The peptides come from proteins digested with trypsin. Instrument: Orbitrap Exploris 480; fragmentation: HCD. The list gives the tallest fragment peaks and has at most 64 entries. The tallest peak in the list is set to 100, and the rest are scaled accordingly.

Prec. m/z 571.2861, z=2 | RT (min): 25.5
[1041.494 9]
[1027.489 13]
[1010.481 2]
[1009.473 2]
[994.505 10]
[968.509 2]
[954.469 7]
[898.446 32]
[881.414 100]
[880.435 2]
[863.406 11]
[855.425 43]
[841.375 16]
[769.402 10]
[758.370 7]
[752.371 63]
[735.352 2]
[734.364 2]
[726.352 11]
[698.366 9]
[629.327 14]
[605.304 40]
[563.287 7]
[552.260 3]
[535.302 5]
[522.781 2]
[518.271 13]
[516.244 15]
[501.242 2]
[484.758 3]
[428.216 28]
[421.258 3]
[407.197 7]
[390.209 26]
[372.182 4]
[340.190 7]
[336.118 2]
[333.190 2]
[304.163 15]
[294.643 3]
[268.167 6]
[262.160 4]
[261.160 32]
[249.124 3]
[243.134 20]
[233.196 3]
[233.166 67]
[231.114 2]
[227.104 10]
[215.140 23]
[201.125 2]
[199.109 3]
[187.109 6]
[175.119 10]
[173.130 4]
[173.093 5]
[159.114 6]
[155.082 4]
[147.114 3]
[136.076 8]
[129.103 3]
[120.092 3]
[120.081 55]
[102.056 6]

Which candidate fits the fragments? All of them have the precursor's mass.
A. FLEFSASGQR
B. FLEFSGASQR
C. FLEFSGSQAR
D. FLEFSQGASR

D fits best. Match counts for b and y ions: 8 for A, 8 for B, 8 for C and 10 for D.

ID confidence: firm
Marked peaks: y1+ = 175.119 | y3+ = 333.190 | y5+ = 518.271 | y6+ = 605.304 | y8+ = 881.414 | y9+ = 994.505 | b2+ = 261.160 | b3+ = 390.209 | b6+ = 752.371 | b8+ = 880.435 | y5-NH3+ = 501.242 | y6-NH3++ = 294.643 | y7-NH3+ = 735.352 | b6-H2O+ = 734.364 | b8-NH3+ = 863.406 | a2+ = 233.166 | imm E = 102.056 | imm F = 120.081
Another precursor seems to contribute: IEEAYNFVR, 2+, precursor 570.79. Ions: b2+ = 243.134 | b3+ = 372.182 | y3+ = 421.258 | y4+ = 535.302 | y5+ = 698.366 | y6+ = 769.402 | y7+ = 898.446 | y8+ = 1027.489